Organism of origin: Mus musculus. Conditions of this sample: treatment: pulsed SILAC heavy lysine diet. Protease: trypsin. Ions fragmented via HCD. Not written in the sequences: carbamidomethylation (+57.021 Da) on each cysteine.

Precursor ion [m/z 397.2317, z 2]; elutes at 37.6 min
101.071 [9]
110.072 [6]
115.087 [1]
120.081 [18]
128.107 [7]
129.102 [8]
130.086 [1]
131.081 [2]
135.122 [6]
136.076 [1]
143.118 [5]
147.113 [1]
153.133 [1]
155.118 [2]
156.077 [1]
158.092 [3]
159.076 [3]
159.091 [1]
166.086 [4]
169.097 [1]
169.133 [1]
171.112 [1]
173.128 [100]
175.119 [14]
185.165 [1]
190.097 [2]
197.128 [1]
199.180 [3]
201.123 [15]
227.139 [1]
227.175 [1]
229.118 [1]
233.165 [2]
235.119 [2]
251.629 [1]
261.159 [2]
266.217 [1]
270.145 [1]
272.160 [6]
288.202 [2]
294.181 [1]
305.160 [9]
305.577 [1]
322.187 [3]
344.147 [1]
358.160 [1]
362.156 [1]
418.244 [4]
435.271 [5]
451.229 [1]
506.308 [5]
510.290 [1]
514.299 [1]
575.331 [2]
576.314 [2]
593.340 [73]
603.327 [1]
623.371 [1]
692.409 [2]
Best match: TVSALFR
ID confidence: 0.99
Modifications: none
Elemental formula: C36H60N10O10
Calculated mass: 792.4494 Da
Cleavages seen: 6 of 6
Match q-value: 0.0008
Observed mass: 792.449 Da
Specificity: one end was not made by the enzyme
Order not shown by the fragments: none
Fragment annotation: {"175.119": "y1 +R", "322.187": "y2 +F", "435.271": "y3 +L", "506.308": "y4 +A", "593.340": "y5 +S", "692.409": "y6 +V", "201.123": "b2 +TV", "158.092": "y1-NH3", "305.160": "y2-NH3", "418.244": "y3-NH3", "575.331": "y5-H2O", "576.314": "y5-NH3", "270.145": "b3-H2O", "173.128": "a2", "131.081": "internal SA-CO", "159.076": "internal SA", "233.165": "internal LF-CO", "261.159": "internal LF", "272.160": "internal SAL", "120.081": "F immonium"}